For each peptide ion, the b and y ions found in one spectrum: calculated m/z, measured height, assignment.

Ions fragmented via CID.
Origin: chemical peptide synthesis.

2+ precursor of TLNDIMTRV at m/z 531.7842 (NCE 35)
215.139 25 b2
274.187 9 y2
310.183 1 y5++
329.182 4 b3
375.235 21 y3
424.718 10 y7++
444.209 14 b4
473.245 73 b8++
481.260 3 y8++
506.276 62 y4
557.293 15 b5
619.360 21 y5
688.333 6 b6
734.387 19 y6
789.381 3 b7
848.429 100 y7
945.482 4 b8
961.514 1 y8

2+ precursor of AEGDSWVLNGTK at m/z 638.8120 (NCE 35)
201.087 16 b2
248.160 2 y2
258.108 5 b3
305.182 18 y3
316.192 1 y6++
373.135 22 b4
409.232 3 y7++
419.225 47 y4
452.748 2 y8++
460.167 15 b5
510.261 1 y9++
532.309 77 y5
538.772 11 y10++
603.293 11 y11++
631.377 67 y6
646.247 5 b6
745.315 28 b7
817.457 52 y7
858.399 22 b8
904.489 52 y8
972.442 11 b9
1019.516 13 y9
1029.464 2 b10
1076.537 100 y10
1130.511 5 b11
1205.580 1 y11

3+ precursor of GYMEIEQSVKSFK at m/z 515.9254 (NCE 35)
147.113 1 y1
191.110 1 y3++
221.092 8 b2
255.158 1 y4++
294.181 1 y2
304.692 1 y5++
348.208 1 y6++
352.133 3 b3
381.213 1 y3
412.237 2 y7++
476.759 8 y8++
481.175 3 b4
509.308 1 y4
533.301 13 y9++
583.282 1 b10++
594.259 2 b5
597.822 37 y10++
608.377 1 y5
626.798 1 b11++
663.342 100 y11++
695.409 1 y6
700.332 1 b12++
723.302 1 b6
823.467 1 y7
851.360 1 b7
938.392 1 b8
952.510 1 y8
1037.461 1 b9
1165.556 1 b10

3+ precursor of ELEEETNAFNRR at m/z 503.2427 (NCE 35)
166.114 1 y2++
175.119 7 y1
223.135 3 y3++
243.134 4 b2
296.669 12 y4++
331.220 2 y2
332.188 30 y5++
439.733 100 y7++
445.263 4 y3
504.254 1 y8++
592.331 3 y4
630.262 5 b5
663.369 4 y5
667.305 11 b11++
689.839 7 y11++
731.309 2 b6
777.411 2 y6
878.459 2 y7
916.389 1 b8
1007.502 1 y8

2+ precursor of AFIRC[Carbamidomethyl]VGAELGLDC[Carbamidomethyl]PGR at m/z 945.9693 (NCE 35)
329.193 3 y3
332.197 2 b3
438.231 2 b8++
444.224 1 y8++
488.298 3 b4
489.224 52 y4
544.264 1 y10++
559.295 1 b10++
604.251 2 y5
622.309 1 y12++
644.348 4 b12++
648.329 6 b5
702.324 2 y13++
717.335 2 y6
747.397 7 b6
774.356 8 y7
780.375 4 y14++
804.419 3 b7
830.403 5 b15++
836.917 5 y15++
858.913 6 b16++
875.456 3 b8
887.440 17 y8
910.451 5 y16++
1004.498 17 b9
1016.483 3 y9
1087.520 3 y10
1117.582 8 b10
1144.542 11 y11
1174.604 3 b11
1243.610 4 y12
1287.688 4 b12
1402.715 100 b13
1403.641 35 y13
1559.742 1 y14
1562.745 5 b14
1672.826 1 y15
1716.820 4 b16

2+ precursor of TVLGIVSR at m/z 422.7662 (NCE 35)
175.119 1 y1
201.123 34 b2
237.655 1 y4++
262.151 3 y2
266.166 1 y5++
314.207 11 b3
322.708 11 y6++
361.219 13 y3
371.229 3 b4
372.242 1 y7++
474.303 4 y4
484.313 7 b5
531.325 27 y5
583.381 2 b6
644.409 100 y6
670.413 1 b7
743.477 1 y7

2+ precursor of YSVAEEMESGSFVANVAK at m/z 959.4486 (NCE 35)
317.218 5 y3
350.171 3 b3
421.208 8 b4
431.261 37 y4
490.264 9 y10++
502.298 64 y5
550.251 9 b5
554.785 10 y11++
601.367 54 y6
620.306 4 y12++
679.293 10 b6
684.827 25 y13++
748.435 44 y7
749.348 13 y14++
784.867 18 y15++
810.334 51 b7
834.401 19 y16++
835.467 52 y8
892.489 100 y9
939.376 41 b8
979.521 69 y10
1026.408 16 b9
1083.430 9 b10
1108.563 68 y11
1170.462 12 b11
1239.604 63 y12
1317.530 10 b12
1368.646 69 y13
1416.599 30 b13
1487.636 32 b14
1497.689 52 y14
1568.726 17 y15
1601.679 12 b15
1667.795 4 y16
1700.747 26 b16
1771.784 10 b17

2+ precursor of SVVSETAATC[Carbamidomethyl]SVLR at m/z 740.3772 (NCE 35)
286.176 6 b3
288.203 15 y2
373.208 3 b4
387.271 12 y3
403.713 1 y7++
439.232 1 y8++
474.303 39 y4
502.251 6 b5
554.277 1 y10++
597.793 6 y11++
603.298 14 b6
634.334 63 y5
647.327 42 y12++
674.336 22 b7
696.861 1 y13++
735.382 45 y6
745.373 2 b8
806.419 100 y7
846.420 21 b9
877.456 50 y8
978.504 51 y9
1006.451 14 b10
1093.483 7 b11
1107.546 12 y10
1192.551 10 b12
1194.578 30 y11
1293.647 5 y12
1305.635 19 b13

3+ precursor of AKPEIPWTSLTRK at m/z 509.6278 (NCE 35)
147.113 1 y1
200.139 100 b2
259.176 1 y4++
270.163 1 b5++
297.192 1 b3
302.692 7 y5++
303.214 1 y2
353.216 6 y6++
404.262 9 y3
411.729 2 b7++
426.235 2 b4
446.256 1 y7++
462.253 5 b8++
494.782 19 y8++
517.346 5 y4
539.319 6 b5
551.324 39 y9++
562.311 1 b10++
604.378 16 y5
612.835 1 b11++
615.846 6 y10++
636.372 1 b6
690.885 5 b12++
705.425 10 y6
728.420 1 y12++
822.451 3 b7
891.505 2 y7
923.499 1 b8
988.557 28 y8
1010.531 1 b9
1101.641 2 y9

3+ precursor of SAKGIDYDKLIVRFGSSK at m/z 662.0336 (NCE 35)
229.142 1 b5++
234.145 1 y2
263.137 1 y5++
287.171 1 b3
321.177 1 y3
341.188 1 y6++
344.193 2 b4
368.187 1 b7++
378.198 1 y4
390.722 1 y7++
447.264 1 y8++
457.277 3 b5
489.748 1 b9++
503.806 5 y9++
525.267 3 y5
546.290 3 b10++
567.853 12 y10++
572.304 7 b6
602.832 2 b11++
625.367 2 y11++
652.366 2 b12++
681.368 4 y6
706.898 11 y12++
730.417 4 b13++
735.367 1 b7
764.412 20 y13++
780.436 9 y7
803.951 2 b14++
820.954 14 y14++
832.462 4 b15++
849.465 100 y15++
850.394 22 b8
875.978 3 b16++
893.520 10 y8
913.512 15 y16++
919.494 7 b17++
949.031 1 y17++
978.489 2 b9
1006.604 5 y9
1091.573 1 b10
1134.699 2 y10
1204.657 1 b11
1249.726 1 y11
1303.726 1 b12
1412.790 1 y12
1527.817 1 y13

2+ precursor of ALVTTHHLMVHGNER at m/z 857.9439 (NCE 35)
284.197 1 b3
304.162 3 y2
380.709 1 b7++
385.245 1 b4
418.204 3 y3
421.701 1 y7++
475.226 25 y4
478.243 1 y8++
486.292 2 b5
546.772 10 y9++
552.305 2 b10++
612.285 60 y5
615.301 26 y10++
623.351 14 b6
649.345 1 b12++
665.825 18 y11++
706.367 2 b13++
711.353 38 y6
716.349 54 y12++
760.410 30 b7
765.883 35 y13++
770.888 2 b14++
822.425 9 y14++
842.394 64 y7
873.494 22 b8
955.478 70 y8
1004.535 29 b9
1092.537 100 y9
1103.603 37 b10
1229.596 34 y10
1240.662 23 b11
1297.683 3 b12
1330.643 9 y11
1411.726 3 b13
1431.691 8 y12
1530.759 1 y13
1540.769 10 b14